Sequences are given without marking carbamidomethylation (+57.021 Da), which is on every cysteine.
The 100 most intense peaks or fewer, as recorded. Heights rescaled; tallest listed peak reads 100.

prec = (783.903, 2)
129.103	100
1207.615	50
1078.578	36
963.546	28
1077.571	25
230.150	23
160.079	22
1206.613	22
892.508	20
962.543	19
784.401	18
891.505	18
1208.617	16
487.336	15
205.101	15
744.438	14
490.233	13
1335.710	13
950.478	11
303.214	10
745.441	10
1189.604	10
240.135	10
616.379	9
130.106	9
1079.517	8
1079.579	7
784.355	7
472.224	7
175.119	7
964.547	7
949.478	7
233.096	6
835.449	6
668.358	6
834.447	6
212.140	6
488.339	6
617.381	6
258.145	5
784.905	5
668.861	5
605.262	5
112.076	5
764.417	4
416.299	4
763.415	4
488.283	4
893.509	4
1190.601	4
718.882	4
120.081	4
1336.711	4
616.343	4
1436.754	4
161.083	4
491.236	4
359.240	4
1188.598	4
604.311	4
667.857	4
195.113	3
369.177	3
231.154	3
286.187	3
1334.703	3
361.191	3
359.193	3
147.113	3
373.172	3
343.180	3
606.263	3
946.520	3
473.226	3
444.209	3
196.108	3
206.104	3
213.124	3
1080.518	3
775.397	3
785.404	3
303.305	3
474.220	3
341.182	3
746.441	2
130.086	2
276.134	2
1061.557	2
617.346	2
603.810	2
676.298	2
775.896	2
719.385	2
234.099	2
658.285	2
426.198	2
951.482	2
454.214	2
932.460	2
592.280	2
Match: MTKEDAFQEAIRK
Chance of being right: 99%
Formula: C67H111N19O22S
Bonds covered: 11 of 12
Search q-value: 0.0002
Peak assignments:
120.081 imm F
129.103 y1-H2O
130.086 y1-NH3
130.106 y1-H2O 13C
147.113 y1
205.101 a2
206.104 a2 13C
233.096 b2
234.099 b2 13C
286.187 y2-NH3
303.214 y2
341.182 int. TKE-H2O
343.180 b3-H2O
359.193 int. TKE
361.191 b3
373.172 int. KED
416.299 y3
444.209 int. KEDA
472.224 b4-H2O
473.226 b4-H2O 13C
474.220 int. TKED
487.336 y4
488.339 y4 13C
490.233 b4
491.236 b4 13C
603.810 y10 2+
605.262 b5
606.263 b5 13C
616.379 y5
617.381 y5 13C
658.285 b6-H2O
667.857 y11 2+
676.298 b6
744.438 y6
745.441 y6 13C
746.441 y6 13C2
891.505 y7
962.543 y8
1077.571 y9
1188.598 y10-H2O
1206.613 y10
1334.703 y11

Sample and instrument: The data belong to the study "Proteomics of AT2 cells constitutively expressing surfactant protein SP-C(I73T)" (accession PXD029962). Organism(s): Mus musculus. Sample details: strain: C57BL/6J; material: isolated lung alveolar type 2 cells; genotype: Sftpc I73T knock-in (I73T/CreERT). The digestion used trypsin. MS2 spectra: HCD, acquired on Q Exactive HF.